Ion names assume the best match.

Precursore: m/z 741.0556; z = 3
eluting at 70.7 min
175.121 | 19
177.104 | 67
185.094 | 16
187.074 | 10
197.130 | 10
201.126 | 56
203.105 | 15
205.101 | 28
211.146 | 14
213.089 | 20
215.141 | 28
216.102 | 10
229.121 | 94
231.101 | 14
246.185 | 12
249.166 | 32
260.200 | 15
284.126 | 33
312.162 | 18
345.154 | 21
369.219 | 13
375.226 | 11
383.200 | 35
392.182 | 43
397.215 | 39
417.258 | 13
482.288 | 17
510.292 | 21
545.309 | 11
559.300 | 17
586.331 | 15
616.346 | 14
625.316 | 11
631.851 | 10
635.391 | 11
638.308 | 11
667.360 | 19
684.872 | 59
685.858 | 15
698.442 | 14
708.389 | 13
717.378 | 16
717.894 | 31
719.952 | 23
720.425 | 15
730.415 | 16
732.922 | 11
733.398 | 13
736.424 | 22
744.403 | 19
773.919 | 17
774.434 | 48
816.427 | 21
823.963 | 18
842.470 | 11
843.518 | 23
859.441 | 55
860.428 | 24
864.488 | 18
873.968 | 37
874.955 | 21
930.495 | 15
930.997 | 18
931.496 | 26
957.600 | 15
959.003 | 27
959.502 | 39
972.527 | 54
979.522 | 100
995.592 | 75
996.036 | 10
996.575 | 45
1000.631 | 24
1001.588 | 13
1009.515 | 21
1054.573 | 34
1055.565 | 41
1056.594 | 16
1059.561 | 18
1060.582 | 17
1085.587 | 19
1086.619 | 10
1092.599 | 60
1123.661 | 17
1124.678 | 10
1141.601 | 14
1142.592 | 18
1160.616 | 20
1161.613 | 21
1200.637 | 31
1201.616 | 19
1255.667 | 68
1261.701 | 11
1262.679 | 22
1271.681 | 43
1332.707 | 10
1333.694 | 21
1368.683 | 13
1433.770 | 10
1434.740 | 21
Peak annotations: none made
Sequence: unidentified

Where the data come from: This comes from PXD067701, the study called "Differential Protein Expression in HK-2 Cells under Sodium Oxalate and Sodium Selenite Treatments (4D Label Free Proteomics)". Taxon: Homo sapiens. The proteins underwent trypsin digestion. Instrument = Q Exactive; fragmentation = HCD.